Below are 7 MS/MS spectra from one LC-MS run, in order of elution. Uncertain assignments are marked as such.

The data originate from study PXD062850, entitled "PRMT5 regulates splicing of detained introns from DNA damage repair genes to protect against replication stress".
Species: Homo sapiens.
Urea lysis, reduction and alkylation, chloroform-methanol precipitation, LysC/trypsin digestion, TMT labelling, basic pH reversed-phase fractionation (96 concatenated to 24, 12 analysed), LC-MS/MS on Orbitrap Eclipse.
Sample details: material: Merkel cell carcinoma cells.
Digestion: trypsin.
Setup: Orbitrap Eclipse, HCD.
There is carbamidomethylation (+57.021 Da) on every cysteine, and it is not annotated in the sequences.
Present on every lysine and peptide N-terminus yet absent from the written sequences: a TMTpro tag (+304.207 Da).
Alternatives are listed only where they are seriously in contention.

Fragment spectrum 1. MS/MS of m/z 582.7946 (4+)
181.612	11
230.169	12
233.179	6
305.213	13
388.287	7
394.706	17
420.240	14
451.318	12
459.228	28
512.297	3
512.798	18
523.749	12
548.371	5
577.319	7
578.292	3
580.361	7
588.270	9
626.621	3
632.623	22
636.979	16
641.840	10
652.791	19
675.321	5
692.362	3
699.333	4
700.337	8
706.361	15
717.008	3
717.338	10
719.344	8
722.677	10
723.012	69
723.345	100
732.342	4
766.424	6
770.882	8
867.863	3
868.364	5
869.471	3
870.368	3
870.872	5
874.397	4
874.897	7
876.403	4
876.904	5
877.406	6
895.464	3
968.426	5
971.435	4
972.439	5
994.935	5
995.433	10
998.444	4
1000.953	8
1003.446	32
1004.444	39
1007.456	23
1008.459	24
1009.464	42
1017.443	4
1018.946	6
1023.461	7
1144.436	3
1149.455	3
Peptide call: DKGDEEEEGEEK + a sodium ion in place of a proton (+21.982 Da) (site open)
ID confidence: very likely, 90%
Source protein: Calnexin (CANX, P27824) | Neutral mass: 2327.149 Da
Fragment annotation: 451.318 -> y1; 580.361 -> y2; 394.706 -> y4(2+); 459.228 -> y5(2+); 523.749 -> y6(2+); 588.270 -> y7(2+); 652.791 -> y8(2+); 636.979 -> y11(3+); 420.240 -> b1; 512.798 -> b4(2+); 577.319 -> b5(2+); 641.840 -> b6(2+); 706.361 -> b7(2+); 770.882 -> b8(2+); 874.897 -> b10(2+); 578.292 -> prec-H2O(4+); 305.213 -> tag ion

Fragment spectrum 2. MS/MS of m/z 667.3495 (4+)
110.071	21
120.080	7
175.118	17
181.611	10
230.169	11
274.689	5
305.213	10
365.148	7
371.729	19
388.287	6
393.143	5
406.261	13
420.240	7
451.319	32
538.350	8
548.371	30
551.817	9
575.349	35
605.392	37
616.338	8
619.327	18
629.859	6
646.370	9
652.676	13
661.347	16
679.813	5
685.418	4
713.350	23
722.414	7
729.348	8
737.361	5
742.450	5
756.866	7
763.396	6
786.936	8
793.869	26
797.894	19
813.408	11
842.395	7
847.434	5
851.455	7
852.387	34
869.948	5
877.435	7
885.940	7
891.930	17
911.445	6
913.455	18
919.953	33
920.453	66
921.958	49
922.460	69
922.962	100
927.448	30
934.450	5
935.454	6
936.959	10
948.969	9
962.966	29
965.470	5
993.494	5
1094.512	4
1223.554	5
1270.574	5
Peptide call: not identified
Neutral mass: 2665.369 Da

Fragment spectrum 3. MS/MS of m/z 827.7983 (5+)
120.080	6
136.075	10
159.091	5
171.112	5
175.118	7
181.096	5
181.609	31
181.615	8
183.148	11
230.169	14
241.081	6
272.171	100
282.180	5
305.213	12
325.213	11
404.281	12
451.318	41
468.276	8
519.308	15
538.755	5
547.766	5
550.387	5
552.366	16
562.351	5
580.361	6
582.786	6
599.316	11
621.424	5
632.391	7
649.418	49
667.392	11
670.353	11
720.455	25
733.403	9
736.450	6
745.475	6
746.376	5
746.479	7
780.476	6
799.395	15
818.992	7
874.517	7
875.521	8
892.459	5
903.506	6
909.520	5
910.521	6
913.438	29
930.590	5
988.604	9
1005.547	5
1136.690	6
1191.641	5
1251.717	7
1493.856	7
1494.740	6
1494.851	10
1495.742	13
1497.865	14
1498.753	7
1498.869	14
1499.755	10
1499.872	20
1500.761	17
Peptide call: YMAENPTAGVVQEEEEDNLEYDSDGNPIAPTK isolated at M+1
ID confidence: very likely, 85%
Other candidates: none of these, long shot, 15%
Intensity explained: 33% | Source protein: ATP-dependent RNA helicase DDX42 (DDX42, Q86XP3) | Neutral mass: 4133.955 Da (M+1 peak)
Fragment annotation: 451.318 -> y1; 552.366 -> y2; 649.418 -> y3; 325.213 -> y3(2+); 720.455 -> y4; 930.590 -> y6; 468.276 -> b1; 599.316 -> b2; 670.353 -> b3; 799.395 -> b4; 913.438 -> b5; 632.391 -> y3-NH3; 282.180 -> internal PIA; 136.075 -> imm(Y); 305.213 -> tag ion

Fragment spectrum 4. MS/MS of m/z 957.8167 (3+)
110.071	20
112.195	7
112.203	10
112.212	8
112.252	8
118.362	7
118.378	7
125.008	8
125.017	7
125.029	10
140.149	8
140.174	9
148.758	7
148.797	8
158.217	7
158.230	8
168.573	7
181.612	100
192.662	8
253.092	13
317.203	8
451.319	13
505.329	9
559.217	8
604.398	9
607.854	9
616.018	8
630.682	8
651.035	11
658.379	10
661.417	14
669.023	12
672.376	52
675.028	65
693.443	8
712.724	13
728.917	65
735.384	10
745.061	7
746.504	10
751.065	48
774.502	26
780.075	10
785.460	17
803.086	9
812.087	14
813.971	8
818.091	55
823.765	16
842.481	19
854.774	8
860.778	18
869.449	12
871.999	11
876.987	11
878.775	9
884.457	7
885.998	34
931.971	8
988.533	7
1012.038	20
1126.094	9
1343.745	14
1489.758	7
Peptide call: ATRPEELLELLGGSHDLDSNQAAM
ID confidence: very likely, 90%
Intensity explained: 29% | Source protein: FAST kinase domain-containing protein 4 (TBRG4, Q969Z0) | Neutral mass: 2870.428 Da
Fragment annotation: 317.203 -> b3(2+); 988.533 -> b6; 607.854 -> b8(2+); 1343.745 -> b9; 672.376 -> b9(2+); 728.917 -> b10(2+); 785.460 -> b11(2+); 813.971 -> b12(2+); 842.481 -> b13(2+); 885.998 -> b14(2+); 1012.038 -> b16(2+); 1126.094 -> b18(2+); 876.987 -> b14-H2O(2+); 110.071 -> imm(H)

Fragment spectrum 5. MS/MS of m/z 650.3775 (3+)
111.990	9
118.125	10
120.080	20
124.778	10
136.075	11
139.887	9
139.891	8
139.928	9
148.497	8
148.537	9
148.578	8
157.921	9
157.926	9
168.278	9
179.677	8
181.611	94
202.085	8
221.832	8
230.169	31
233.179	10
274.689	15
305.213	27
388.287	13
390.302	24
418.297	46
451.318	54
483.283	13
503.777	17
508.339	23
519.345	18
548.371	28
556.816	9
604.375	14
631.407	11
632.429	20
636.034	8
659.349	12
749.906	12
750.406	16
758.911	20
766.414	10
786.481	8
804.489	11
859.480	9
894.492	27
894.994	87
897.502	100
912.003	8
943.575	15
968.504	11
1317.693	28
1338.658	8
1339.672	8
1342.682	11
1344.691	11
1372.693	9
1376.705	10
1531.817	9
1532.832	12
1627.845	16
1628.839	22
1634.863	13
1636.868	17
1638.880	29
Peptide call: ITLPVDFVTADK, carrying a sodium ion in place of a proton (+21.982 Da) at an undetermined site
ID confidence: very likely, 90%
Source protein: Phosphoglycerate kinase 1 (PGK1, P00558) | Neutral mass: 1948.111 Da
Fragment annotation: 451.318 -> y1; 859.480 -> y5; 503.777 -> y6(2+); 1317.693 -> y9; 659.349 -> y9(2+); 1531.817 -> y11; 766.414 -> y11(2+); 418.297 -> b1; 519.345 -> b2; 632.429 -> b3; 943.575 -> b6; 390.302 -> a1; 120.080 -> imm(F); 305.213 -> tag ion; 1532.832 -> y11 isotope

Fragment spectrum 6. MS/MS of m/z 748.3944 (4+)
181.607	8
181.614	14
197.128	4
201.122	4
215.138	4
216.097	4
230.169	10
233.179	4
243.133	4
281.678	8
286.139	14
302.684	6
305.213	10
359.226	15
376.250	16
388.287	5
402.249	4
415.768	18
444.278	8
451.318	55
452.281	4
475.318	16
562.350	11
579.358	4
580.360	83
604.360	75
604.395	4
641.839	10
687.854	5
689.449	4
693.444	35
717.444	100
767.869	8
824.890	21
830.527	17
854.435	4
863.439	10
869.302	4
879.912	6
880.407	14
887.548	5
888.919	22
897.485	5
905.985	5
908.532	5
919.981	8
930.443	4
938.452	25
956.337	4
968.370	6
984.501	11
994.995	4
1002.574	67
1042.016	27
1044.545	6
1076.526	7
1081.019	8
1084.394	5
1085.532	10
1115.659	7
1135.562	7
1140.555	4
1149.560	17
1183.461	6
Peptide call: AVELLGDIVQNCSLEDSQIEK with a sodium ion in place of a proton (+21.982 Da); the site is not settled
ID confidence: very likely, 90%
Source protein: Cytochrome b-c1 complex subunit 1, mitochondrial (UQCRC1, P31930) | Neutral mass: 2989.548 Da
Fragment annotation: 451.318 -> y1; 580.360 -> y2; 693.444 -> y3; 908.532 -> y5; 687.854 -> y9(2+); 767.869 -> y10(2+); 824.890 -> y11(2+); 888.919 -> y12(2+); 938.452 -> y13(2+); 994.995 -> y14(2+); 1081.019 -> y16(2+); 376.250 -> b1; 475.318 -> b2; 604.360 -> b3; 717.444 -> b4; 830.527 -> b5; 887.548 -> b6; 1002.574 -> b7; 1115.659 -> b8; 562.350 -> y2-H2O; 281.678 -> y2-H2O(2+); 402.249 -> y4-H2O(2+); 879.912 -> y12-H2O(2+); 880.407 -> y12-NH3(2+); 689.449 -> a4; 201.122 -> internal SL; 215.138 -> internal EL-CO; 216.097 -> internal SQ; 243.133 -> internal EL; 286.139 -> internal LGD; 305.213 -> tag ion

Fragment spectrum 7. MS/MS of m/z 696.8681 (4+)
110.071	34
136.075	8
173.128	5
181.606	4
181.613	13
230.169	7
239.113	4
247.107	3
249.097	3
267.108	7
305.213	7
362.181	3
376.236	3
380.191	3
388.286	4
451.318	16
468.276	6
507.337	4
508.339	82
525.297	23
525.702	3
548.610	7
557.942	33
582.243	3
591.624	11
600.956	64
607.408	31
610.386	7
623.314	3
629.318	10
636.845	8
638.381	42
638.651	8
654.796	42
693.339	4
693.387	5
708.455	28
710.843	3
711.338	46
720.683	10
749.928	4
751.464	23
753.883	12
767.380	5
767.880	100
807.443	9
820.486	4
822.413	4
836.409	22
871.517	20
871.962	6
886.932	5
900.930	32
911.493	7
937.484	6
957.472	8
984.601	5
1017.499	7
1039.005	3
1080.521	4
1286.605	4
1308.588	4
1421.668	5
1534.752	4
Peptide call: YGIICMEDLIHEIYTVGK, carrying a sodium ion in place of a proton (+21.982 Da) at an undetermined site
ID confidence: very likely, 90%
Source protein: Large ribosomal subunit protein uL30 (RPL7, P18124) | Neutral mass: 2783.443 Da
Fragment annotation: 451.318 -> y1; 508.339 -> y2; 607.408 -> y3; 708.455 -> y4; 871.517 -> y5; 984.601 -> y6; 807.443 -> y11(2+); 871.962 -> y12(2+); 937.484 -> y13(2+); 1017.499 -> y14(2+); 468.276 -> b1; 525.297 -> b2; 638.381 -> b3; 751.464 -> b4; 911.493 -> b5; 1308.588 -> b8; 1421.668 -> b9; 1534.752 -> b10; 836.409 -> b11(2+); 900.930 -> b12(2+); 957.472 -> b13(2+); 1039.005 -> b14(2+); 1080.521 -> b15-H2O(2+); 610.386 -> a3; 239.113 -> internal HE-CO; 249.097 -> internal HE-H2O; 267.108 -> internal HE; 362.181 -> internal IHE-H2O; 380.191 -> internal IHE; 110.071 -> imm(H); 136.075 -> imm(Y); 305.213 -> tag ion